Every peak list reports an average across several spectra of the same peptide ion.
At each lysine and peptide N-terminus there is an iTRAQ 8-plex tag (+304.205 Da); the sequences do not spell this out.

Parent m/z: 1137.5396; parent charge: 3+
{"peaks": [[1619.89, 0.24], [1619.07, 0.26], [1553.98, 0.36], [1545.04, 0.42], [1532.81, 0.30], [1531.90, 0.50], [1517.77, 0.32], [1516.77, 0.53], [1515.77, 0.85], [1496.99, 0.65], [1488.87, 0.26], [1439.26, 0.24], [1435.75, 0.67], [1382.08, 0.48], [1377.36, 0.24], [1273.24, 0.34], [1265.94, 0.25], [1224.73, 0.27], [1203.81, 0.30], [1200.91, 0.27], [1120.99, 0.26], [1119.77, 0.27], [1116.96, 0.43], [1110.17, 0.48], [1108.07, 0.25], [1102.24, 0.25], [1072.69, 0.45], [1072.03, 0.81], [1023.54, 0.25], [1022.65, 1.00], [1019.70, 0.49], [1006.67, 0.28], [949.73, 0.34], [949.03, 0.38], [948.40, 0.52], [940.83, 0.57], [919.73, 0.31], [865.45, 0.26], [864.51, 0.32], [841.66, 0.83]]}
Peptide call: QMVTTFGMSDIGPWSLMDSSAQSDVIM[+15.9949]R
Confidence: fairly confident
Also possible: -
Mods: oxidation on M27
Molecular formula: C138[13C]7H232N37[15N]O48S4
Matched intensity: 37%
Cleavages seen: 9 of 27
Protein: ATP-dependent zinc metalloprotease FTSH 2, chloroplastic (FTSH2, O80860)
Residues: 576-603
Species: Arabidopsis thaliana
Order not shown by the fragments: Q1-M8, S9-I11, G12-M17, D18-S19, S20-A21, Q22-S23, I26-M27
Peak identities: 864.51 (y7), 1022.65 (y9), 1224.73 (y11), 948.40 (y17++), 1200.91 (b8), 1515.77 (b11), 1382.08 (b23++), 1439.26 (b24++), 1488.87 (b25++), 1619.07 (b27++), 1019.70 (b16-H2O++), 919.73 (b14-H2O++ or y16++), 1023.54 (y9 isotope), 1516.77 (b11 isotope)

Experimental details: Source species: Arabidopsis thaliana. Fragmented by CID. The fragment scans are low resolution (about ±0.5 m/z).